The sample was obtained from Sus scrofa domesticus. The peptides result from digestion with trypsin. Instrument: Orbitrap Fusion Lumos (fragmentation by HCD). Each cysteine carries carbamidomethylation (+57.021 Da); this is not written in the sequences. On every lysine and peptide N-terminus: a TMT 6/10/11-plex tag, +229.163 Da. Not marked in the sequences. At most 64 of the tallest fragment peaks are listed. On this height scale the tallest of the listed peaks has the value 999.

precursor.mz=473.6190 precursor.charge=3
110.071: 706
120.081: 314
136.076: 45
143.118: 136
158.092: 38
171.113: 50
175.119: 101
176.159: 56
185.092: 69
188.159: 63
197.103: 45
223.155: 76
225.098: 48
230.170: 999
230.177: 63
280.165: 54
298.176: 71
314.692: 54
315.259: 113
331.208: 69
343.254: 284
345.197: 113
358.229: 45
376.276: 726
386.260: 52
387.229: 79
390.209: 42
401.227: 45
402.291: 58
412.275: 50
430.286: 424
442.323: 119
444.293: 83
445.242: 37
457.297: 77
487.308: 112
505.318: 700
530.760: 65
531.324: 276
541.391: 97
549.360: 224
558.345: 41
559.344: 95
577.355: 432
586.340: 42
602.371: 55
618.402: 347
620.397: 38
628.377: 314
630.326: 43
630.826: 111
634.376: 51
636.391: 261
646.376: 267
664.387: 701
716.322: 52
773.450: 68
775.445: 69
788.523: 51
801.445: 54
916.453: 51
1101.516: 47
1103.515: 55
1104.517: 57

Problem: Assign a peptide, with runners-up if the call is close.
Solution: LSFSHIEK (0.99)

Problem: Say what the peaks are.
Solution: imm H (110.071) | imm F (120.081) | int SH-CO (197.103) | int SH (225.098) | tag ion (230.170) | a1 (315.259) | b1 (343.254) | y1 (376.276) | b5++ (401.227) | a2 (402.291) | b2-H2O (412.275) | b2 (430.286) | y2-H2O (487.308) | y2 (505.318) | a3 (549.360) | b3-H2O (559.344) | b3 (577.355) | y3 (618.402) | a4 (636.391) | b4-H2O (646.376) | b4 (664.387) | a5 (773.450) | b5 (801.445)